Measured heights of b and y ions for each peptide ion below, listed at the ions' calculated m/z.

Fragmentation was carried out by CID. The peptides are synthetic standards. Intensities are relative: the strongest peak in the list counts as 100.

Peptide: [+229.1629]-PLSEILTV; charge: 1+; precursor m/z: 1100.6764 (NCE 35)
BEGIN PEAKS
440.307:2 = b2,
527.339:3 = b3,
656.382:16 = b4,
769.466:25 = b5,
882.550:31 = b6,
983.597:100 = b7
END PEAKS

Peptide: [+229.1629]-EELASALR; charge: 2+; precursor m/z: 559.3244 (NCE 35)
BEGIN PEAKS
175.119:34 = y1,
288.203:4 = y2,
359.240:34 = y3,
446.272:9 = y4,
488.255:50 = b2,
517.309:18 = y5,
601.339:29 = b3,
630.393:57 = y6,
672.377:37 = b4,
759.409:87 = b5,
830.446:100 = b6,
943.530:78 = b7
END PEAKS

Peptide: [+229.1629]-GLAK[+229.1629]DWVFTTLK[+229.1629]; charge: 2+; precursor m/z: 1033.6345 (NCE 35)
BEGIN PEAKS
376.276:38 = y1,
400.276:3 = b2,
469.300:2 = y6++,
471.313:7 = b3,
489.360:17 = y2,
562.339:1 = y7++,
565.342:2 = b6++,
590.407:14 = y3,
614.876:8 = b7++,
619.853:1 = y8++,
688.411:8 = b8++,
691.455:15 = y4,
738.934:23 = b9++,
789.458:13 = b10++,
798.482:18 = y9++,
828.571:15 = b4,
834.000:14 = y10++,
838.524:34 = y5,
846.000:18 = b11++,
890.542:12 = y11++,
937.592:17 = y6,
943.598:100 = b5,
1123.671:80 = y7,
1129.677:13 = b6,
1228.745:26 = b7,
1238.698:20 = y8,
1375.814:15 = b8,
1476.861:9 = b9,
1577.909:8 = b10,
1595.956:6 = y9,
1666.993:3 = y10,
1690.993:15 = b11,
1780.077:1 = y11
END PEAKS

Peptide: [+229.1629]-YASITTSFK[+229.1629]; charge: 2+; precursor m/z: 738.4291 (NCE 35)
BEGIN PEAKS
376.276:28 = y1,
393.234:43 = b1,
463.281:3 = y6++,
464.271:36 = b2,
523.344:36 = y2,
551.303:60 = b3,
610.376:39 = y3,
664.387:41 = b4,
711.424:42 = y4,
765.434:25 = b5,
812.472:100 = y5,
866.482:15 = b6,
925.556:34 = y6,
953.514:14 = b7,
1012.588:58 = y7,
1083.625:71 = y8,
1100.583:4 = b8
END PEAKS

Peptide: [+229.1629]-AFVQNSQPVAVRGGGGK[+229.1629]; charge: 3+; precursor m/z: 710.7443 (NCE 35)
BEGIN PEAKS
301.207:9 = b1,
376.276:39 = y1,
430.269:9 = y7++,
433.297:13 = y2,
448.276:17 = b2,
465.788:13 = y8++,
490.319:13 = y3,
515.322:4 = y9++,
547.340:35 = y4,
563.848:65 = y10++,
604.362:100 = y5,
627.878:35 = y11++,
671.394:70 = y12++,
675.403:35 = b4,
728.415:22 = y13++,
760.463:26 = y6,
763.936:35 = b12++,
789.446:52 = b5,
792.446:26 = y14++,
820.957:26 = b14++,
841.979:57 = y15++,
849.468:22 = b15++,
859.531:26 = y7,
876.478:35 = b6,
877.979:30 = b16++,
915.513:26 = y16++,
930.568:13 = y8,
1004.536:70 = b7,
1126.689:52 = y10,
1200.657:13 = b9,
1254.748:9 = y11,
1271.695:9 = b10,
1341.780:9 = y12
END PEAKS

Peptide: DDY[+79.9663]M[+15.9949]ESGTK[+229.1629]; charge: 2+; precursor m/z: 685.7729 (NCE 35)
BEGIN PEAKS
231.061:1 = b2,
376.276:66 = y1,
449.231:2 = y6++,
474.091:21 = b3,
477.323:29 = y2,
534.345:66 = y3,
570.746:30 = y7++,
621.126:100 = b4,
628.259:4 = y8++,
750.419:69 = y5,
837.201:35 = b6,
894.222:11 = b7,
897.455:22 = y6,
995.270:27 = b8,
1140.485:2 = y7
END PEAKS

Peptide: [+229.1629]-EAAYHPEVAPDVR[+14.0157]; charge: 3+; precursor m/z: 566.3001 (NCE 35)
BEGIN PEAKS
189.135:3 = y1,
288.203:51 = y2,
401.208:7 = b5++,
448.745:15 = y8++,
500.283:4 = y4,
501.287:2 = b3,
514.256:14 = b7++,
571.320:1 = y5,
599.309:23 = b9++,
664.350:10 = b4,
670.388:6 = y6,
705.349:100 = b11++,
799.431:1 = y7,
801.409:22 = b5,
896.484:8 = y8
END PEAKS